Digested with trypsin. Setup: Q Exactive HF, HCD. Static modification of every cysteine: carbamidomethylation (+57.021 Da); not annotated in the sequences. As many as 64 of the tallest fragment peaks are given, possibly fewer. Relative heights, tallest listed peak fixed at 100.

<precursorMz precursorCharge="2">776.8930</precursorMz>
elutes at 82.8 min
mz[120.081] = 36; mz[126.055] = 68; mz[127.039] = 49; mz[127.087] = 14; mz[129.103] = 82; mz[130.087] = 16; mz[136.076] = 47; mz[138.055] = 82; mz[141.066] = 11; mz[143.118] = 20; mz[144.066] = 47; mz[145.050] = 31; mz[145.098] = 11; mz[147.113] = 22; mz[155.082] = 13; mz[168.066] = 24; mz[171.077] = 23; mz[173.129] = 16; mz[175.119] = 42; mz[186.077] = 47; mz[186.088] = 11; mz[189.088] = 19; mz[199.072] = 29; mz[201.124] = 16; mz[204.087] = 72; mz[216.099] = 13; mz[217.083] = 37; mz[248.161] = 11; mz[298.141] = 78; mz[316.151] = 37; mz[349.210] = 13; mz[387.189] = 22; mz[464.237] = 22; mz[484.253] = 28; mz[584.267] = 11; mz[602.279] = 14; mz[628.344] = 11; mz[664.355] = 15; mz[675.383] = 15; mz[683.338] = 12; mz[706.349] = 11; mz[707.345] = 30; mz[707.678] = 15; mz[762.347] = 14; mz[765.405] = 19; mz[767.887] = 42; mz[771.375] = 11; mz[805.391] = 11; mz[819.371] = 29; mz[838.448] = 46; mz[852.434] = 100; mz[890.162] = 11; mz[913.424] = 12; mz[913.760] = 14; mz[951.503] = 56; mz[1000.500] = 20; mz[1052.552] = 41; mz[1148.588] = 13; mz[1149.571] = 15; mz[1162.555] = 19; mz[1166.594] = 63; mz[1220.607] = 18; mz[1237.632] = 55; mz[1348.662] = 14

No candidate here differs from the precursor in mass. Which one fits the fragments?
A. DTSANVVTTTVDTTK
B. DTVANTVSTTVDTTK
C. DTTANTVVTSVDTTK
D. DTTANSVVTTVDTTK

Answer: B
Match counts for b and y ions: 7 for A, 15 for B, 5 for C and 7 for D.

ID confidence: firm, 99%
Explained peaks: 129.103 y1-18, 130.087 y1-17, 147.113 y1, 173.129 int(TV-28), 186.088 int(AN), 189.088 a2, 199.072 b2-18, 201.124 int(TV), 216.099 int(NT), 217.083 b2, 248.161 y2, 298.141 b3-18, 316.151 b3, 349.210 y3, 387.189 b4, 464.237 y4, 584.267 b6-18, 602.279 b6, 664.355 y6, 683.338 b7-18, 765.405 y7, 767.887 p-18^2+, 852.434 y8, 951.503 y9, 1052.552 y10, 1148.588 y11-18, 1149.571 y11-17, 1166.594 y11, 1220.607 y12-17, 1237.632 y12